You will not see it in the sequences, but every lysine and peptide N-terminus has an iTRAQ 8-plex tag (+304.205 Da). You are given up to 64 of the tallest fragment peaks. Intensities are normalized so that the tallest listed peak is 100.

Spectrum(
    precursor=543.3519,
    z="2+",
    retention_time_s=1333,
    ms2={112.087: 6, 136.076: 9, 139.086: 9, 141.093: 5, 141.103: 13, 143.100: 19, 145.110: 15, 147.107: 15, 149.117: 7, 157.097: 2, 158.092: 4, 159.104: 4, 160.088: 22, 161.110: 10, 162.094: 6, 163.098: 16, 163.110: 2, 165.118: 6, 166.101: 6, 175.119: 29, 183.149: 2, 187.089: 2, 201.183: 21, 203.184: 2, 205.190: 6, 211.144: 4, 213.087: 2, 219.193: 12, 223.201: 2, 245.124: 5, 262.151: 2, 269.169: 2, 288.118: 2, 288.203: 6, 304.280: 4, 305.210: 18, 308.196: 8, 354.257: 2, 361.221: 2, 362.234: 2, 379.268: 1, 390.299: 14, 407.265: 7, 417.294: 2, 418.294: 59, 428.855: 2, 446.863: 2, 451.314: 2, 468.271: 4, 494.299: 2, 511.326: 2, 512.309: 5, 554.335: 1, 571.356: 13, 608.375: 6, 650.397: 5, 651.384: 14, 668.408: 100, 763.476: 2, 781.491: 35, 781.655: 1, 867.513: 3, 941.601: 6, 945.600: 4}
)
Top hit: LPPIVSR
Match probability: 95%
Next best: nothing close
Formula: C43[13C]7H88N13[15N]O12
Error: -1.7 ppm
Bond coverage: 5 of 6
Measured neutral mass: 1084.689 Da
Assigned peaks: immonium R-NH3 at 112.087 | y1-NH3 at 158.092 | y1 at 175.119 | internal PI-CO at 183.149 | internal PI at 211.144 | y2-NH3 at 245.124 | y2 at 262.151 | internal PPI at 308.196 | y3 at 361.221 | a1 at 390.299 | internal PPIV at 407.265 | b1 at 418.294 | internal PPIVS at 494.299 | y5 at 571.356 | y6-H2O at 650.397 | y6-NH3 at 651.384 | y6 at 668.408

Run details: Sample from Acanthochromis polyacanthus. The digestion used trypsin. Instrument = Q Exactive HF.